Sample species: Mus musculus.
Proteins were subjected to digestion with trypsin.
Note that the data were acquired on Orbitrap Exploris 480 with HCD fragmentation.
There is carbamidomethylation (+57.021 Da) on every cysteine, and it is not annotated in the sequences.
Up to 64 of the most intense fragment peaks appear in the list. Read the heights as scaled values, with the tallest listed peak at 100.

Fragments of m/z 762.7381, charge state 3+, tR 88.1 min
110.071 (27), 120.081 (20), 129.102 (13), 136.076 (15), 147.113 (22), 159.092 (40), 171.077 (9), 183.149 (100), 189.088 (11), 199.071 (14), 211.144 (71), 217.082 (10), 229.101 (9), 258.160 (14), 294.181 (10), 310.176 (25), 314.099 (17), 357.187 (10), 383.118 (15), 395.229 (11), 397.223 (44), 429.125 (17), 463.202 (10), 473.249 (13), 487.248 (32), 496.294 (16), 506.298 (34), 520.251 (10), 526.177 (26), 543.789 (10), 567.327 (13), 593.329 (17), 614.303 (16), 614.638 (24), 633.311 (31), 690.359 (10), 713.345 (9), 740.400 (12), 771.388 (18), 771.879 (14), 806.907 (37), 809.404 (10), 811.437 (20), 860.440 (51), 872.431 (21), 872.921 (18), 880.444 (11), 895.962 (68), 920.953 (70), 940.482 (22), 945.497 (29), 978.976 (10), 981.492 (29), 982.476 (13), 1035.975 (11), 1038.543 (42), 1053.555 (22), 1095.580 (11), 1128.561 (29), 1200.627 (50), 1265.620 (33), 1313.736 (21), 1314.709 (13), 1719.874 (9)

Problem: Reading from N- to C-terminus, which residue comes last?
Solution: Lysine, written K.

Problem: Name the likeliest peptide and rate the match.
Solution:
1) PLWVAPDGHIFLEAFSPVYK 0.99

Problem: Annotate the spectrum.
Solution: {"110.071": "immonium H", "120.081": "immonium F", "129.102": "y1-H2O", "136.076": "immonium Y", "147.113": "y1", "159.092": "immonium W", "183.149": "a2", "211.144": "b2", "310.176": "y2", "397.223": "b3", "487.248": "b9++", "496.294": "b4", "506.298": "y4", "520.251": "PDGHI internal", "543.789": "b10++", "567.327": "b5", "593.329": "y5", "740.400": "y6", "811.437": "y7", "860.440": "y15++", "895.962": "y16++", "940.482": "y8", "945.497": "y17++", "1038.543": "y18++", "1053.555": "y9", "1200.627": "y10", "1719.874": "y15"}

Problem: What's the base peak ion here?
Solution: What appears at m/z 183.149 is a2, namely the first 2 residues (PL), charge 1+, minus CO.